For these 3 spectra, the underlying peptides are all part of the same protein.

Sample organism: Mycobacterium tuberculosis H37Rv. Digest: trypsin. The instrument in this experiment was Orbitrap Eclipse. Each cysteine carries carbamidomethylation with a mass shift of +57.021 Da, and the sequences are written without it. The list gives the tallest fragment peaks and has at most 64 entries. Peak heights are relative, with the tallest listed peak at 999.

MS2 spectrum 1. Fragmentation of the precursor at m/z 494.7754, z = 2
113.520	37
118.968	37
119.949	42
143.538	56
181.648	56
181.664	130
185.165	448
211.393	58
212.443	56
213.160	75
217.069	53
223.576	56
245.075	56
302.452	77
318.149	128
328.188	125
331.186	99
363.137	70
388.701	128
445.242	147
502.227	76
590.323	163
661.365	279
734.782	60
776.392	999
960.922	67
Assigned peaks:
m/z 776.392: y7
m/z 185.165: a2
m/z 661.365: y6
m/z 590.323: y5
m/z 445.242: y8(2+)
m/z 388.701: y7(2+)
m/z 328.188: b3
m/z 331.186: y6(2+)
m/z 213.160: b2
Candidates:
1. VIDAGTKER [confident]

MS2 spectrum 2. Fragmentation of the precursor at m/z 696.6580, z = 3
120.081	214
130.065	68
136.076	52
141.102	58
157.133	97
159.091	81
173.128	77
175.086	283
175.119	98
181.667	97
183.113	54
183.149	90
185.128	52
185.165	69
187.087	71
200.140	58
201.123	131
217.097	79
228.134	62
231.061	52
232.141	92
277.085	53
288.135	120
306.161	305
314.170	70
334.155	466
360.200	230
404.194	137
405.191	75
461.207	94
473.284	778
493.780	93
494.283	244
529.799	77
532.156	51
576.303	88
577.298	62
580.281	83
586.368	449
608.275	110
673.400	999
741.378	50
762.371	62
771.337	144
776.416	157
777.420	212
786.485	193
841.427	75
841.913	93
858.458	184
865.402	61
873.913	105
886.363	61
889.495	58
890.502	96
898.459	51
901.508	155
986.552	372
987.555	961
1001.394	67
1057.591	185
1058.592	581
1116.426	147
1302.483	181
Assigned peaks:
m/z 673.400: y6
m/z 473.284: y4
m/z 586.368: y5
m/z 360.200: y3
m/z 120.081: imm F
m/z 786.485: y7
m/z 1302.483: b11
m/z 901.508: y8
m/z 1116.426: b9
m/z 771.337: b6
m/z 608.275: b5
m/z 175.119: y1
m/z 157.133: a2
m/z 461.207: b4
m/z 232.141: y2
m/z 580.281: a5
m/z 314.170: b3
m/z 1001.394: b8
m/z 886.363: b7
m/z 136.076: imm Y
m/z 185.128: b2
Candidates:
1. ALEM(ox)FYDDDADLSIIQGR [confident]
Likely co-fragmented peptide: FWAPLSLTAEQK [z=2] - b2 334.155, b3 405.191, y5 576.303, y7 776.416, y8 889.495, y9 986.552, y10 1057.591

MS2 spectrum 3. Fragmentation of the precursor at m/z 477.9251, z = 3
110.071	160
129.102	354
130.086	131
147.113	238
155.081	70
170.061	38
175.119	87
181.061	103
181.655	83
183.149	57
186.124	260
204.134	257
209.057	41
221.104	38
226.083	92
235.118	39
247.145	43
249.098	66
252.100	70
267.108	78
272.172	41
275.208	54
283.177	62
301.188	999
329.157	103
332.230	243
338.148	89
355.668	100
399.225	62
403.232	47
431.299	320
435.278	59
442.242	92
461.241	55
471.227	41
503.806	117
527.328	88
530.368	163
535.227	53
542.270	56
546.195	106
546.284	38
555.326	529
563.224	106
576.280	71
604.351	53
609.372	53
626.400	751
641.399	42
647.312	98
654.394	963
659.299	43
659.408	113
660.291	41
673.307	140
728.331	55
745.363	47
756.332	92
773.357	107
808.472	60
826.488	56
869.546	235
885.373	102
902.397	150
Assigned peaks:
m/z 129.102: y1-18
m/z 431.299: y4
m/z 332.230: y3
m/z 147.113: y1
m/z 869.546: y8
m/z 530.368: y5
m/z 110.071: imm H
m/z 902.397: b8
m/z 130.086: y1-17
m/z 503.806: y9(2+)
m/z 659.408: y6
m/z 773.357: b7
m/z 563.224: b5
m/z 546.195: b5-17
m/z 885.373: b8-17
m/z 756.332: b7-17
m/z 226.083: b2
m/z 338.148: int. AEH
m/z 435.278: y8(2+)
m/z 275.208: y2
m/z 535.227: a5
m/z 745.363: a7
m/z 641.399: y6-18
m/z 209.057: b2-17
Candidates:
1. (pyro)-QNAEHPIEVVGKK [confident]
Likely co-fragmented peptide: RGDLLVPGK [z=2] - y2 204.134, y3 301.188, b3 329.157, b4 442.242, b5 555.326, b6 654.394, b8 808.472

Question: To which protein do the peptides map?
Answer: Ketol-acid reductoisomerase (NADP(+)) (ilvC, P9WKJ7).

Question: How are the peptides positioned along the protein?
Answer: ALEMFYDDDADLSIIQGR (2-19), VIDAGTKER (267-275), QNAEHPIEVVGKK (309-321).

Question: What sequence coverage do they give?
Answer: 12% of the protein: 40 of 337 residues.